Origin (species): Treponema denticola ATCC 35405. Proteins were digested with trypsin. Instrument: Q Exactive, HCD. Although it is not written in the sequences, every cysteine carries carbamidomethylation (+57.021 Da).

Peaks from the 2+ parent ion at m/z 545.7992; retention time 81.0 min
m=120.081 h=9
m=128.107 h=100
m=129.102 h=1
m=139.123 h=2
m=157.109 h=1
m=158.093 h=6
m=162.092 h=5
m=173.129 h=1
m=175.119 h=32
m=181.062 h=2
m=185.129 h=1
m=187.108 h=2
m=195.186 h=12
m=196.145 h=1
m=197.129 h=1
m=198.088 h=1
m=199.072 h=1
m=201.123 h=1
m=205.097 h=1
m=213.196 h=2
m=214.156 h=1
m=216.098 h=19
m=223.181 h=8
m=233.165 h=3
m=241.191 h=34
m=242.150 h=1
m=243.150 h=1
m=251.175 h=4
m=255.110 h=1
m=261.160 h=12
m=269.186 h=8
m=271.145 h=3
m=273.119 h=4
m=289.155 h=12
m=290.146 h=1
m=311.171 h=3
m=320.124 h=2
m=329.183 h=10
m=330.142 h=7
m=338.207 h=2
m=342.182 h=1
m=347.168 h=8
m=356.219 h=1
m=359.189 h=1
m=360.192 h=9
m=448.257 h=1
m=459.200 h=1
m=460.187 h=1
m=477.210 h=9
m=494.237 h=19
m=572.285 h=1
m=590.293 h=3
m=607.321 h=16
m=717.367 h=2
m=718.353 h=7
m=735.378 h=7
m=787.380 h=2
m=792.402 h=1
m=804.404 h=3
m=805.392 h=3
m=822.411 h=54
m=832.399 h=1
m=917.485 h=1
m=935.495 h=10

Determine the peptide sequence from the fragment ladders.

The precursor has m/z 545.7992 and charge 2+, which gives a neutral mass of 1089.584 Da.

Take water plus a proton (19.018) as the start and read the y series from the C-terminus:
y1 175.119: +156.101 = R
y2 290.146: +115.027 = D
y3 347.168: +57.022 = G
y4 494.237: +147.069 = F
y5 607.321: +113.084 = L/I
y6 735.378: +128.057 = Q
y7 822.411: +87.033 = S
y8 935.495: +113.084 = L/I
Last y ion to MH+: 155.10 = L/I with the terminal +42.01

Beginning at a proton (1.007), read the b ions from the N-terminus:
b ion 269.186: +268.179 = a gap that this step does not resolve
b ion 356.219: +87.033 = S

The matched sequence, (ac)-LLSQLFGDR, has a theoretical mass of 1089.582 Da. The mass differences alone cannot distinguish L from I.

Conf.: 85%
Labelled peaks: y1 at 175.119, y2 at 290.146, y3 at 347.168, y4 at 494.237, y5 at 607.321, y6 at 735.378, y7 at 822.411, y8 at 935.495, b2 at 269.186, b3 at 356.219, y1-H2O at 157.109, y1-NH3 at 158.093, y2-NH3 at 273.119, y3-NH3 at 330.142, y4-NH3 at 477.210, y5-NH3 at 590.293, y6-H2O at 717.367, y6-NH3 at 718.353, y6-H2O^2+ at 359.189, y7-H2O at 804.404, y7-NH3 at 805.392, y8-H2O at 917.485, b2-H2O at 251.175, b3-H2O at 338.207, a1 at 128.107, a2 at 241.191, internal-LS-CO at 173.129, internal-SQ-H2O at 198.088, internal-LS at 201.123, internal-FG at 205.097, internal-QL-CO at 214.156, internal-SQ at 216.098, internal-LF-CO at 233.165, internal-QL at 242.150, internal-LF at 261.160, internal-LSQ-H2O at 311.171, internal-FGD at 320.124, internal-LSQ at 329.183, Imm-F at 120.081